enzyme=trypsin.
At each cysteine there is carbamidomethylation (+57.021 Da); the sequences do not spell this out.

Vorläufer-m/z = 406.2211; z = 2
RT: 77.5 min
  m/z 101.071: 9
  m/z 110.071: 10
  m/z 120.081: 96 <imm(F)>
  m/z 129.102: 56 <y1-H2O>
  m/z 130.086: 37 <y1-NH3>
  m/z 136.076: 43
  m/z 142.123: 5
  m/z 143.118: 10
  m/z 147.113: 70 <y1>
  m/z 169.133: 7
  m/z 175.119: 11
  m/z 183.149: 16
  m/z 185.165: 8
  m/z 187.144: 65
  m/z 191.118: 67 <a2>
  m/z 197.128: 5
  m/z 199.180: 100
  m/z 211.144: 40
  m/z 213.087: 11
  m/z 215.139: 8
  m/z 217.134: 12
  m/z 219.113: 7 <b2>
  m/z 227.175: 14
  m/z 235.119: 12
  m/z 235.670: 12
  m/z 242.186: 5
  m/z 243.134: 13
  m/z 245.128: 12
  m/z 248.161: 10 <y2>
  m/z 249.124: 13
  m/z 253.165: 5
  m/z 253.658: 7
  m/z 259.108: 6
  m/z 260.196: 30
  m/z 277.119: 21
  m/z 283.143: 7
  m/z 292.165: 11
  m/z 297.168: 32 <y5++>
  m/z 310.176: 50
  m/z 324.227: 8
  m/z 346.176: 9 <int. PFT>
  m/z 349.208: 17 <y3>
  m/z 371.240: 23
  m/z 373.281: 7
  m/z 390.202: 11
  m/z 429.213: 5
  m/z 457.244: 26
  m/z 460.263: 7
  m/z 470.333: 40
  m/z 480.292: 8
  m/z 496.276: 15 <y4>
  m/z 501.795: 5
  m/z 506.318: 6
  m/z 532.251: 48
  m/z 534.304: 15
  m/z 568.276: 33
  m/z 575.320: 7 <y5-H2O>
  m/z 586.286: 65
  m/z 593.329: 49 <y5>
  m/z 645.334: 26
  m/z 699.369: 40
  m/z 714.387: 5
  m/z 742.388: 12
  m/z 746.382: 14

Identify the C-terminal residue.
K, lysine.

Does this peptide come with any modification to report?
No, nothing to report.

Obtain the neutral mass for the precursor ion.
Using (m/z − 1.00728) × 2, the mass is 810.428 Da.

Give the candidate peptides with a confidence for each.
AFPFTTK
Confidence in the match: near certain, 98%